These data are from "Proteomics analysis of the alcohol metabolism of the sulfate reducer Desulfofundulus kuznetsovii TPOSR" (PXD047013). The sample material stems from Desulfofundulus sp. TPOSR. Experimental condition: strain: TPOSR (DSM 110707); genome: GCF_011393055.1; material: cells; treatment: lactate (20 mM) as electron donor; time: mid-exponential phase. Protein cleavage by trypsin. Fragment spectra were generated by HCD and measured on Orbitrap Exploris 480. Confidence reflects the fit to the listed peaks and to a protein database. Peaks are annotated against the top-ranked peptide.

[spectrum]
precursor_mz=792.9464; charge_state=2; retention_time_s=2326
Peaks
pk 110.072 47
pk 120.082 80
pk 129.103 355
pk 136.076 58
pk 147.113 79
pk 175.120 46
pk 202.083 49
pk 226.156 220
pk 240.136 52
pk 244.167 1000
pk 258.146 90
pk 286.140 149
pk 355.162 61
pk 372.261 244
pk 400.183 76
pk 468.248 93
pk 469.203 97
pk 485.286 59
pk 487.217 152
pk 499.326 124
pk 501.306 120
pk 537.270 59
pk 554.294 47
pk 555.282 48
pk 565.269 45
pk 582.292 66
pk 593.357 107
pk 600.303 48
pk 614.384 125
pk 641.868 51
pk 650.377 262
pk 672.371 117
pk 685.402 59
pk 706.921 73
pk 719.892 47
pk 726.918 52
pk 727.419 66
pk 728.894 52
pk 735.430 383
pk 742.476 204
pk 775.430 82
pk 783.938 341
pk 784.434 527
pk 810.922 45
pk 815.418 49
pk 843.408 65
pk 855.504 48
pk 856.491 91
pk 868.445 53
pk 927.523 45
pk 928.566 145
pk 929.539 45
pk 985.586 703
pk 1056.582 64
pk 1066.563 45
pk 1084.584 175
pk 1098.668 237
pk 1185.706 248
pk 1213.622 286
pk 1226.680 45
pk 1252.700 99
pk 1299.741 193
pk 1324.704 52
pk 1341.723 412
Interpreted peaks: 147.113: y1 +K | 244.167: y2 +P | 372.261: y3 +K | 501.306: y4 +E | 614.384: y5 +L | 742.476: y6 +K | 928.566: y7 +W | 985.586: y8 +G | 1098.668: y9 +L | 1185.706: y10 +S | 593.357: y10^2 | 1299.741: y11 +N | 650.377: y11^2 | 706.921: y12^2 +L | 735.430: y13^2 +G | 286.140: b3 +DGL | 400.183: b4 +N | 487.217: b5 +S | 600.303: b6 +L | 843.408: b8 +GW | 1084.584: b10 +KL | 1213.622: b11 +E | 1341.723: b12 +K | 719.892: b13^2 +P | 129.103: y1-H2O | 226.156: y2-H2O | 641.868: y11-NH3^2 | 726.918: y13-NH3^2 | 469.203: b5-H2O | 582.292: b6-H2O | 1066.563: b10-H2O | 1324.704: b12-NH3 | 258.146: a3 | 1056.582: a10 | 783.938: parent-H2O^2 | 784.434: parent-NH3^2 | 202.083: internal-NS | 485.286: internal-LGWK | 499.326: internal-KLEK | 727.419: y13-NH3^2 iso1
Interpretation: DGLNSLGWKLEKPK
Certainty: 99%
Mods: none | Chemical formula: C72H117N19O21 | Calculated mass: 1583.8671 Da | Precursor mass error: +7.0 ppm | Matched intensity: 84% | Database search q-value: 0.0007 | Protein match: LL-diaminopimelate aminotransferase (dapL, A0A1M6BR64) | Protein positions: 308-321 | Observed mass: 1583.878 Da | Order not fixed by the main ion series: none